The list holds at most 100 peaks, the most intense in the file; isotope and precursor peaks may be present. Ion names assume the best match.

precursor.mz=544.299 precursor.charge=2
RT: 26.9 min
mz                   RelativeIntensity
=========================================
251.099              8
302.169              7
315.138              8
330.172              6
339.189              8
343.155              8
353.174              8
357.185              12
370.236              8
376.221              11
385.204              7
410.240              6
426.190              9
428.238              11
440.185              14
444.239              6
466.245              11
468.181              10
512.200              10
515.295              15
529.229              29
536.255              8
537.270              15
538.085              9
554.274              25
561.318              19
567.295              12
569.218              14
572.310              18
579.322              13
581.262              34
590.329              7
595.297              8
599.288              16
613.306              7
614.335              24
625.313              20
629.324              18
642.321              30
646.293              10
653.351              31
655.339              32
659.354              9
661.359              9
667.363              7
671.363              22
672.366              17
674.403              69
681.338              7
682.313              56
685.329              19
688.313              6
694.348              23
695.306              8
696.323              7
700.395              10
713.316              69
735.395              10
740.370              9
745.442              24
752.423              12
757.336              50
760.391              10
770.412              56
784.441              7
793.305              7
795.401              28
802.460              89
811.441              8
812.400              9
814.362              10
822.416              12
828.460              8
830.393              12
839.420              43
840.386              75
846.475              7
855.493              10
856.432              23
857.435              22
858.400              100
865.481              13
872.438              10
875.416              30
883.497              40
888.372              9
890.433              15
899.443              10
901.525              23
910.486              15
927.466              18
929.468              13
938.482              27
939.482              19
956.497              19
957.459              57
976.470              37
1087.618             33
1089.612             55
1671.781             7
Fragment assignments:
  561.32 y5
  674.40 y6
  745.44 y7
  802.46 y8
  901.53 y9
  343.16 b4
  770.41 b8
  956.50 b10
  784.44 y8-H2O
  839.42 b9-H2O
  840.39 b9-NH3
  938.48 b10-H2O
  444.24 internal LDKS
  939.48 b10-H2O iso1
Best candidate: GEVGALDKSVL
How sure: high
Formula: C47H82N12O17
Monoisotopic mass: 1086.5921 Da
Share of listed intensity explained: 24%
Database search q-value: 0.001
Source protein: Cullin-7 (CUL7, Q14999)
Residues: 97-107
Measured neutral mass: 1086.583 Da

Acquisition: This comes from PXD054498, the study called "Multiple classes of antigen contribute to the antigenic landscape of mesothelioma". The sample under study is from Homo sapiens. The experiment did not involve protease digestion of the sample. Instrument for these spectra: Bruker Daltonics timsTOF series.